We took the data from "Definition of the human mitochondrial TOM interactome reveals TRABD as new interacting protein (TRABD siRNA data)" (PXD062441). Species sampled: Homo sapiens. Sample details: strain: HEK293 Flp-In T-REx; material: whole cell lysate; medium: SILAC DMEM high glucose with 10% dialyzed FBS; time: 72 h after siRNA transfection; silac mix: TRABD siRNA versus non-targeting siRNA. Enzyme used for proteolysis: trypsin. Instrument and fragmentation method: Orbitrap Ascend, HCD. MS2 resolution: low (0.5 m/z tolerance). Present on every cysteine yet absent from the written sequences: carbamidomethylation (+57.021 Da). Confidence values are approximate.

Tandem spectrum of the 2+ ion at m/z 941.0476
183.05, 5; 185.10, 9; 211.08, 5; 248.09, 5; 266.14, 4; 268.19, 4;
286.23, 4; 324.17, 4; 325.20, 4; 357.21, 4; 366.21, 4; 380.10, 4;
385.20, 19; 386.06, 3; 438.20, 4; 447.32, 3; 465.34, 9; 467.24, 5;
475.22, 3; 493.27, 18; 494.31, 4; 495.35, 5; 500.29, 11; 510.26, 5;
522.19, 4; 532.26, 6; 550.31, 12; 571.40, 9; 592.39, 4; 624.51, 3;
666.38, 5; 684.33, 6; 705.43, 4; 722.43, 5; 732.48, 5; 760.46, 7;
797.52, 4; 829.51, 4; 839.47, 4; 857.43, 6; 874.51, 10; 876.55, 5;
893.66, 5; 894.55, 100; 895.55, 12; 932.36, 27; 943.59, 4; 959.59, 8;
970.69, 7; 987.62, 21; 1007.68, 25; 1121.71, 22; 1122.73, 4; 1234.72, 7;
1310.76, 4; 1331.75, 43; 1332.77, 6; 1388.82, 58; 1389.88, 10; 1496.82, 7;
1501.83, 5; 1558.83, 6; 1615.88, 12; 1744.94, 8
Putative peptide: K[+8.0142]EGGLGPLNIPLLADVTR[+10.0083]
Reliability: 99%
Protein: Peroxiredoxin-2 (PRDX2, P32119)
Observed mass: 1880.081 Da
Order taken from the database: none
Explained peaks: y1 185.10 | y2 286.23 | y3 385.20 | y4 500.29 | y5 571.40 | y6 684.33 | y7 797.52 | y8 894.55 | y9 1007.68 | y10 1121.71 | y11 1234.72 | y12 1331.75 | y13 1388.82 | y14 1501.83 | y15 1558.83 | y16 1615.88 | y17 1744.94 | b2 266.14 | b4 380.10 | b5 493.27 | b6 550.31 | b8 760.46 | b9 874.51 | b10 987.62 | b13 1310.76 | b15 1496.82 | y2-H2O 268.19 | y8-H2O 876.55 | y9-H2O^2+ 495.35 | b2-H2O 248.09 | b5-H2O 475.22 | b6-H2O 532.26 | b9-NH3 857.43 | b10-NH3 970.69 | a5 465.34 | a8 732.48 | a10 959.59 | prec-H2O^2+ 932.36 | y3 iso1 386.06 | b5 iso1 494.31 | y8 iso1 895.55 | y10 iso1 1122.73 | y12 iso1 1332.77 | y13 iso1 1389.88